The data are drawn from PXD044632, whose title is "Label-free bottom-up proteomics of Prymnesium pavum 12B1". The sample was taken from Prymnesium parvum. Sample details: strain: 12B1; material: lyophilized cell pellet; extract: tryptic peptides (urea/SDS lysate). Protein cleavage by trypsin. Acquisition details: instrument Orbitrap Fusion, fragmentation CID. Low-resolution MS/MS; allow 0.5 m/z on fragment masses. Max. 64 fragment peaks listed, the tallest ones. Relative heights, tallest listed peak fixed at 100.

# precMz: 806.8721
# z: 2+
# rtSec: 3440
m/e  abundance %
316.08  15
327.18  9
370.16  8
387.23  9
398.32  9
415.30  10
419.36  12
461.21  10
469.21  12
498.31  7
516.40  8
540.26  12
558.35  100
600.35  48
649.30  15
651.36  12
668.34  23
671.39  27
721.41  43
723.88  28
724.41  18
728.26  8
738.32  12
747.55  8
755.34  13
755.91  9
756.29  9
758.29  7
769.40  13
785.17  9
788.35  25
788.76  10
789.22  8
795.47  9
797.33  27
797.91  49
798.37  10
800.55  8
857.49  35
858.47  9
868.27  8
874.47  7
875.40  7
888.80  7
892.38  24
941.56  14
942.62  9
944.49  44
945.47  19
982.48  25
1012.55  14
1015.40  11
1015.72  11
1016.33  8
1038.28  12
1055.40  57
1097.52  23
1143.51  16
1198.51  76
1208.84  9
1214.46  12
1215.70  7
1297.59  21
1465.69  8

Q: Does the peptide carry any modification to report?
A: Yes, the peptide carries oxidation on M8.

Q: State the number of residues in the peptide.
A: 14 residues long.

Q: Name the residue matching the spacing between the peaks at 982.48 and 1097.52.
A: The peaks are 115.04 apart, matching aspartate (D) with residue mass 115.03.

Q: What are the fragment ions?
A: 461.21 is y4 | 558.35 is y5 +P | 721.41 is y6 +Y | 868.27 is y7 +M[Oxidation] | 982.48 is y8 +N | 1097.52 is y9 +D | 1198.51 is y10 +T | 1297.59 is y11 +V | 649.30 is y11 2+ | 316.08 is b3 +AMI | 415.30 is b4 +V | 516.40 is b5 +T | 892.38 is b8 +DNM[Oxidation] | 1055.40 is b9 +Y | 498.31 is b5-H2O | 728.26 is b7-NH3 | 874.47 is b8-H2O | 875.40 is b8-NH3 | 387.23 is a4 | 540.26 is y5-H2O or y9-H2O 2+ | 797.91 is prec-H2O 2+

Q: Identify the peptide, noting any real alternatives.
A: {"AMIVTDNM[Oxidation]YPNTAR": 0.99}